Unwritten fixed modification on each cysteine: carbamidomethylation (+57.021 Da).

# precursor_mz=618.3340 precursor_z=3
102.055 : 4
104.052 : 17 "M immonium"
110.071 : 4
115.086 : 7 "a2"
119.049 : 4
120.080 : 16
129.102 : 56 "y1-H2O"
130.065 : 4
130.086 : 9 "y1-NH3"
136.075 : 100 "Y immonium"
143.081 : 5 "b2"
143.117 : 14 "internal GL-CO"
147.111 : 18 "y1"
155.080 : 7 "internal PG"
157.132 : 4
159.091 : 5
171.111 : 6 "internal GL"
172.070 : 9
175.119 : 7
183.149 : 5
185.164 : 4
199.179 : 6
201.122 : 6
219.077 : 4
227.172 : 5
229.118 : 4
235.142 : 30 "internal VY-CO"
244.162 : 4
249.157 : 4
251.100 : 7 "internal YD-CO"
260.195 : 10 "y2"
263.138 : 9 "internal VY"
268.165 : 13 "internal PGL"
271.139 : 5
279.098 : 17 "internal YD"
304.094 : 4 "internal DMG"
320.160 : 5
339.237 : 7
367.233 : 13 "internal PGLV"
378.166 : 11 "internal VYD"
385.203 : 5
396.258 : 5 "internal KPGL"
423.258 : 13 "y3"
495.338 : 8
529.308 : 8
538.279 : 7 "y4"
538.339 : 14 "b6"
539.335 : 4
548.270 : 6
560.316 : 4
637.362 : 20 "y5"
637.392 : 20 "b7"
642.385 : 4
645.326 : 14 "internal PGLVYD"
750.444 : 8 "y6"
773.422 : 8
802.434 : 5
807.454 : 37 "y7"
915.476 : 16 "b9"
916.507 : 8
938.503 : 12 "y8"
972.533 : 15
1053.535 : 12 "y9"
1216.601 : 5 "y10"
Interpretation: AAKPGLVYDMGIVDYIK, confident, 99%
Molecular formula: C86H137N19O24S
Calculated mass: 1851.9805 Da
Share of listed intensity explained: 74%
Backbone bonds with an ion: 12 of 16

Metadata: The material is from Arabidopsis thaliana. Percoll-gradient nuclei isolation from seedlings; nuclear proteins stacked in SDS-PAGE gel, in-gel trypsin digestion; nanoAcquity nanoLC coupled to Q Exactive Plus, data-dependent acquisition, label-free XIC quantification (Proline). Sample conditions: strain: Col-0; material: seedling nuclei; time: 15-day-old seedlings; medium: MS medium with 1% sucrose; extract: nuclear protein extract. Digestion enzyme: trypsin. Instrument of acquisition: Q Exactive Plus.